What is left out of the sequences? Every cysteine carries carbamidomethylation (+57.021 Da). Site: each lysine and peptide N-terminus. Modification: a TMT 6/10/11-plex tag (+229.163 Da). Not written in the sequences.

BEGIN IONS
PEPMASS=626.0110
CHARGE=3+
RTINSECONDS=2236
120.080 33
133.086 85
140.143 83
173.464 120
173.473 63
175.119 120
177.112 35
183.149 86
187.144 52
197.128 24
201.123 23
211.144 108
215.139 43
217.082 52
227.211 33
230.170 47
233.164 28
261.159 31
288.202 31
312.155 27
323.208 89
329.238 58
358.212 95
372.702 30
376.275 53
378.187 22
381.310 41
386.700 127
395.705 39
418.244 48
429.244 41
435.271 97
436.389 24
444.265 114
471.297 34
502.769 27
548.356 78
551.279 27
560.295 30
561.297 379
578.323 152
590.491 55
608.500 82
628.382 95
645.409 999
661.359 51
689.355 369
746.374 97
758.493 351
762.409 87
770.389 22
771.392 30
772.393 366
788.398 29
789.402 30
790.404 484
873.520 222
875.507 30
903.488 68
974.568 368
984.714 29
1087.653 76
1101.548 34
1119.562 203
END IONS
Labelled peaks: 175.119 -> y1, 288.202 -> y2, 435.271 -> y3, 548.356 -> y4, 645.409 -> y5, 323.208 -> y5^2, 758.493 -> y6, 873.520 -> y7, 974.568 -> y8, 1087.653 -> y9, 329.238 -> b1, 444.265 -> b2, 788.398 -> b5, 418.244 -> y3-17, 628.382 -> y5-17, 770.389 -> b5-18, 183.149 -> int(IP-28), 187.144 -> int(TL-28), 197.128 -> int(TL-18), 211.144 -> int(IP), 215.139 -> int(TL), 217.082 -> int(TD), 233.164 -> int(LF-28), 261.159 -> int(LF), 358.212 -> int(PLF), 471.297 -> int(IPLF), 120.080 -> immonium F, 230.170 -> tag ion, 771.392 -> b5-18+i, 789.402 -> b5+i
Ranked matches: {"VDN(deam)QTLTDIPLFLR selected as M+1": "more likely than not, 70%", "VDNQ(deam)TLTDIPLFLR selected as M+1": "less likely, 15%"}
From protein: Probable alpha/beta-glucosidase agdC (CTHT_0050770, G0SD45)
Residues: 795-808
Species: Chaetomium thermophilum

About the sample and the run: This one is from Thermochaetoides thermophila. Recorded for this sample: strain: CGMCC 3.17990; material: mycelium; medium: CCM medium; time: 3 days growth; temperature: 30, 50 and 55 °C mixed in one TMT set; fraction: 1. Peptides were generated by digestion with trypsin. These are HCD spectra acquired on Q Exactive Plus.